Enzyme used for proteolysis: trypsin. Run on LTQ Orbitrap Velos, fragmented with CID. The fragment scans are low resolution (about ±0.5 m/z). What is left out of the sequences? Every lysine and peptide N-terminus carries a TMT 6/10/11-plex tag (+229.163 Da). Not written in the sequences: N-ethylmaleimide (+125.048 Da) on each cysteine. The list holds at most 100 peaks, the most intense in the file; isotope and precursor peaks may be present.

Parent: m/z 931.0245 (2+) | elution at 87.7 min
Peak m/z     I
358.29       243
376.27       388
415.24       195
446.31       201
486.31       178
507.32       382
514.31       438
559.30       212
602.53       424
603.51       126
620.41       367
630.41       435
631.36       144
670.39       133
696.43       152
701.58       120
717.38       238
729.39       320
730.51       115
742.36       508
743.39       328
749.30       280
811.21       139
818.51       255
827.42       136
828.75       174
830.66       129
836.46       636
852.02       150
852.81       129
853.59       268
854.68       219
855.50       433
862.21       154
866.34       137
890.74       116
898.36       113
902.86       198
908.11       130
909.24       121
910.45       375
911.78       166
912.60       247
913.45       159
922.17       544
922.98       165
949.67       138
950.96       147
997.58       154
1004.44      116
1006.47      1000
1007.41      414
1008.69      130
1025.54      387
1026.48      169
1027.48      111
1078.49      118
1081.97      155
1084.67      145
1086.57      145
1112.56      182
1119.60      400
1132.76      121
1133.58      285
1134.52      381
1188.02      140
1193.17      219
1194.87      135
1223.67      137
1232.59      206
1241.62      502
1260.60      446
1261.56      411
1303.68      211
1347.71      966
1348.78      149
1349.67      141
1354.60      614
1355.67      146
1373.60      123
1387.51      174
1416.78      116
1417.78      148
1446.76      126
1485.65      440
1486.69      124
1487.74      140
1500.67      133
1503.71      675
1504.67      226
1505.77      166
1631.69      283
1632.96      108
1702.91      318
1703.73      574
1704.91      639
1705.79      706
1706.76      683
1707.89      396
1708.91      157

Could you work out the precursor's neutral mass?
The m/z less the proton mass (1.00728), all multiplied by 2, is 1860.034 Da.

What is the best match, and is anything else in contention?
QGVCIGLSEIMK
Conf.: very strong

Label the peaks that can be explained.
  358.29 b1 or y1-H2O
  376.27 y1
  415.24 b2
  486.31 a3
  507.32 y2
  514.31 b3
  620.41 y3
  742.36 b4
  749.30 y4
  827.42 a5
  836.46 y5
  855.50 b5
  912.60 b6
  913.45 b6 M+1
  922.17 p-H2O^2
  949.67 y6
  997.58 a7
  1006.47 y7
  1007.41 y7 M+1
  1025.54 b7
  1026.48 b7 M+1
  1112.56 b8
  1119.60 y8
  1223.67 b9-H2O
  1241.62 b9
  1347.71 y9
  1348.78 y9 M+1
  1354.60 b10
  1355.67 b10 M+1
  1446.76 y10
  1485.65 b11
  1486.69 b11 M+1
  1503.71 y11
  1504.67 y11 M+1

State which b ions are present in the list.
b2, b3, b4, b5, b6, b7, b8, b9, b10 and b11.